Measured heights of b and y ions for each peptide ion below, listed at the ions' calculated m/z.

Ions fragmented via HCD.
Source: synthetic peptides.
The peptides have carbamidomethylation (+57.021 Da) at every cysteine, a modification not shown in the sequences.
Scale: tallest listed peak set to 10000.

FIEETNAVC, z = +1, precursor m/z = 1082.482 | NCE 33
```
	179.048[4900] (y1)
	261.160[9600] (b2)
	278.117[4500] (y2)
	349.154[1300] (y3)
	390.202[7598] (b3)
	519.245[4099] (b4)
	620.293[3401] (b5)
	734.336[2100] (b6)
	805.373[10000] (b7)
```

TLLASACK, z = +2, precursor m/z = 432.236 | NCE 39
```
	147.113[1899] (y1)
	215.139[5200] (b2)
	307.143[10000] (y2)
	328.223[200] (b3)
	378.181[3201] (y3)
	465.213[4600] (y4)
	536.250[4500] (y5)
	649.334[3501] (y6)
```

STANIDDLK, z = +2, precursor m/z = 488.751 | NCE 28
```
	147.113[1000] (y1)
	189.087[3201] (b2)
	260.124[200] (b3)
	260.197[2500] (y2)
	374.167[500] (b4)
	375.224[900] (y3)
	394.711[200] (y7^2)
	445.235[300] (y8^2)
	487.251[200] (b5)
	490.251[2400] (y4)
	603.335[2000] (y5)
	717.378[4399] (y6)
	788.415[10000] (y7)
	830.389[100] (b8)
	889.463[400] (y8)
```

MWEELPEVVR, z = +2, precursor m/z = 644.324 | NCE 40
```
	175.119[4500] (y1)
	274.187[600] (y2)
	300.179[200] (y5^2)
	318.127[3501] (b2)
	373.256[1801] (y3)
	447.170[1100] (b3)
	502.298[200] (y4)
	576.212[200] (b4)
	599.351[10000] (y5)
	712.435[5200] (y6)
	841.478[5298] (y7)
	970.520[10000] (y8)
	1156.600[1400] (y9)
```

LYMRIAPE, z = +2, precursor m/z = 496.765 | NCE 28
```
	245.113[10000] (y2)
	277.155[1100] (b2)
	282.652[100] (b4^2)
	316.150[600] (y3)
	339.194[100] (b5^2)
	374.712[400] (b6^2)
	423.239[200] (b7^2)
	564.296[1000] (b4)
	585.336[900] (y5)
	677.380[1200] (b5)
	716.376[8599] (y6)
	748.417[9399] (b6)
	845.470[800] (b7)
	879.439[3799] (y7)
```

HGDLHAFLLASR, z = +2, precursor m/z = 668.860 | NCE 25
```
	175.119[1600] (y1)
	195.088[3601] (b2)
	262.151[1000] (y2)
	310.115[5298] (b3)
	333.188[1300] (y3)
	423.199[5498] (b4)
	446.227[800] (b8^2)
	457.764[800] (y8^2)
	514.306[1200] (y9^2)
	559.356[1400] (y5)
	560.258[4299] (b5)
	571.819[1700] (y10^2)
	600.330[10000] (y11^2)
	631.295[2800] (b6)
	706.425[3601] (y6)
	777.462[6401] (y7)
	778.363[1400] (b7)
	891.447[700] (b8)
	914.521[8398] (y8)
	1004.531[800] (b9)
	1027.605[5698] (y9)
	1075.568[700] (b10)
	1142.632[3899] (y10)
	1199.653[3000] (y11)
```

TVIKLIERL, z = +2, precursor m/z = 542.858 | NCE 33
```
	132.102[300] (y1)
	201.123[6699] (b2)
	288.203[900] (y2)
	314.207[800] (b3)
	386.258[3201] (y6^2)
	417.246[1100] (y3)
	442.302[200] (b4)
	442.800[3201] (y7^2)
	477.311[500] (b8^2)
	492.334[700] (y8^2)
	530.330[4900] (y4)
	555.386[900] (b5)
	643.414[10000] (y5)
	668.471[200] (b6)
	771.509[9502] (y6)
	884.593[7998] (y7)
```

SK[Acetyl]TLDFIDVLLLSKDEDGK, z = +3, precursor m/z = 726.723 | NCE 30
```
	147.113[1700] (y1)
	204.134[3799] (y2)
	258.145[10000] (b2)
	319.161[600] (y3)
	359.193[4600] (b3)
	448.204[1300] (y4)
	502.767[400] (y9^2)
	563.231[1500] (y5)
	587.304[400] (b5)
	608.843[400] (y11^2)
	666.356[600] (y12^2)
	691.326[1300] (y6)
	722.898[1100] (y13^2)
	778.358[3799] (y7)
	796.432[1600] (y14^2)
	847.456[400] (b7)
	853.946[3000] (y15^2)
	891.442[3799] (y8)
	910.488[4399] (y16^2)
	961.012[9502] (y17^2)
	962.483[1100] (b8)
	1004.526[3501] (y9)
	1117.610[3501] (y10)
	1216.678[500] (y11)
	1331.705[1899] (y12)
```

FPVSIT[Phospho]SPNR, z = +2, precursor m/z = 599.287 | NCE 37
```
	175.119[2100] (y1)
	245.128[10000] (b2)
	344.197[1300] (b3)
	386.215[3999] (y3)
	431.229[1200] (b4)
	473.247[7900] (y4)
	525.753[1801] (y9^2)
	654.261[400] (y5)
	854.377[3799] (y7)
```

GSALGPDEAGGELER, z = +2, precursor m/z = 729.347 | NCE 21
```
	175.119[600] (y1)
	216.098[2600] (b3)
	304.162[500] (y2)
	329.182[4600] (b4)
	386.203[4299] (b5)
	417.246[600] (y3)
	536.749[3401] (y10^2)
	546.288[200] (y4)
	565.260[7002] (y11^2)
	598.283[300] (b7)
	603.310[700] (y5)
	621.802[7500] (y12^2)
	657.320[3000] (y13^2)
	660.331[2800] (y6)
	700.836[200] (y14^2)
	727.326[900] (b8)
	731.368[2400] (y7)
	798.363[1000] (b9)
	855.384[300] (b10)
	860.411[600] (y8)
	912.406[100] (b11)
	975.438[200] (y9)
	1041.448[200] (b12)
	1072.491[7300] (y10)
	1129.512[10000] (y11)
	1154.532[200] (b13)
	1242.596[400] (y12)
	1283.575[300] (b14)
```

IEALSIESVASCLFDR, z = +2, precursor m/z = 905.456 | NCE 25
```
	175.119[800] (y1)
	243.134[2500] (b2)
	290.146[1000] (y2)
	314.171[6699] (b3)
	427.255[2000] (b4)
	437.214[1300] (y3)
	514.287[2200] (b5)
	550.298[1000] (y4)
	627.371[1200] (b6)
	710.329[1899] (y5)
	748.874[300] (y13^2)
	756.414[1300] (b7)
	784.393[700] (y14^2)
	797.361[5801] (y6)
	843.446[400] (b8)
	868.398[9199] (y7)
	942.514[400] (b9)
	967.467[2800] (y8)
	1013.551[700] (b10)
	1054.499[6802] (y9)
	1100.583[200] (b11)
	1183.541[10000] (y10)
	1296.625[3799] (y11)
	1383.657[7300] (y12)
	1496.741[1200] (y13)
	1567.778[1100] (y14)
```

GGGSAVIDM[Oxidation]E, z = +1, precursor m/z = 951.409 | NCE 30
```
	259.104[1100] (b4)
	295.096[8301] (y2)
	330.141[9102] (b5)
	410.123[6899] (y3)
	429.209[10000] (b6)
	523.207[5498] (y4)
	542.293[3101] (b7)
	657.320[1200] (b8)
```

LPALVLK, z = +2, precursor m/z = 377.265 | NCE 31
```
	147.113[3201] (y1)
	211.144[600] (b2)
	260.197[3899] (y2)
	282.181[8501] (b3)
	320.723[10000] (y6^2)
	359.265[2100] (y3)
	395.265[600] (b4)
	472.349[3201] (y4)
	494.334[1400] (b5)
	543.386[6499] (y5)
	640.439[6299] (y6)
```